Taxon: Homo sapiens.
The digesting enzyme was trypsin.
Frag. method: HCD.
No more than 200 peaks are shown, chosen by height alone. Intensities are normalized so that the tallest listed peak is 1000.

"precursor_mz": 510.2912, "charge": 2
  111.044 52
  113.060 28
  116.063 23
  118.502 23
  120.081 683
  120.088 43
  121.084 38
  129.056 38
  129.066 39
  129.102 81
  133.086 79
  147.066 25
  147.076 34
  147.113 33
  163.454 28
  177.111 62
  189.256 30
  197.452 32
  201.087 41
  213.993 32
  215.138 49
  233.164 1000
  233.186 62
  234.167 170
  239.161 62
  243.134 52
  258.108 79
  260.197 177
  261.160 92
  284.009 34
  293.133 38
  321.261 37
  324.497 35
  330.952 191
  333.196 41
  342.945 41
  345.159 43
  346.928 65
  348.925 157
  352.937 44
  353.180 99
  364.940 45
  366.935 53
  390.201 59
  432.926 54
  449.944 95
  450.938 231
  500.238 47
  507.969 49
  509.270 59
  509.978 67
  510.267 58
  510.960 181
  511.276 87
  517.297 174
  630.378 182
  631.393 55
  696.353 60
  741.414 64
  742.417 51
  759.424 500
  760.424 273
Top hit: FIELGAEIK
Certainty: fair
Precursor neutral mass: 1018.568 Da
Identified fragments: 233.164 = a2, 120.081 = immonium F, 759.424 = y7, 760.424 = y7 13C, 630.378 = y6, 260.197 = y2, 517.297 = y5, 234.167 = a2 13C, 261.160 = b2, 129.102 = y1-H2O, 258.108 = internal-GAE, 741.414 = y7-H2O, 390.201 = b3, 243.134 = internal-IE, 742.417 = y7-H2O 13C, 215.138 = internal-IE-CO, 201.087 = internal-AE, 129.066 = internal-GA, 121.084 = immonium F 13C, 147.113 = y1